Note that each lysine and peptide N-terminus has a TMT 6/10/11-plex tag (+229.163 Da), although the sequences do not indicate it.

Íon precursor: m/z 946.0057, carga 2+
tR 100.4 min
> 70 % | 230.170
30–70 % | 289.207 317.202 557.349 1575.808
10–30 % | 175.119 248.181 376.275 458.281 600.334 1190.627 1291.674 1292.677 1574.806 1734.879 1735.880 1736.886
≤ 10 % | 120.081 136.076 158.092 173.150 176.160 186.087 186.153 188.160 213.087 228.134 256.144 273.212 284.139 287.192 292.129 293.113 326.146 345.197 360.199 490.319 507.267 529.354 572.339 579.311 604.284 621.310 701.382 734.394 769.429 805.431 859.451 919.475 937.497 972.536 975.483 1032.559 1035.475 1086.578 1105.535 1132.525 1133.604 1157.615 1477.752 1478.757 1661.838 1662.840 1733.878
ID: SPWTGTLNALNFGQR
Chance of being right: 99%
Close rivals: none found
PTMs: only the fixed ones
Molecular formula: C82[13C]4H132N23[15N]O24
Calculated monoisotopic mass: 1889.9951 Da
Precursor mass error: +0.9 ppm
Backbone bonds with an ion: 13 of 14
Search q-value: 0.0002
Protein: Carboxylic ester hydrolase (Est-Q, Q9VP25)
Taxon: Drosophila melanogaster
Order not shown by the fragments: G13-Q14
Annotated peaks:
mz,ion
230.170,tag ion
317.202,b1
289.207,a1
1190.627,y11
1574.806,y14
175.119,y1
1292.677,y12+i
1291.674,y12
600.334,b3
572.339,a3
919.475,y8
701.382,b4
805.431,y7
1478.757,y13+i
859.451,b6
120.081,immonium F
1157.615,b9
1086.578,b8
1032.559,y9
734.394,y6
604.284,y5-NH3
507.267,y4
1477.752,y13
360.199,y3
621.310,y5
972.536,b7
937.497,parent-NH3^2
158.092,y1-NH3
1133.604,y10

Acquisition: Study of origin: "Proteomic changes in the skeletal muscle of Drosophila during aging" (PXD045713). This one is from Drosophila melanogaster. The sample: run type: fraction series; strain: w1118; material: thorax (skeletal muscle), male; mixed conditions: age 1 week and 8 weeks; fraction: 12. Digestion was done with trypsin. Which instrument and fragmentation? Orbitrap Fusion and HCD.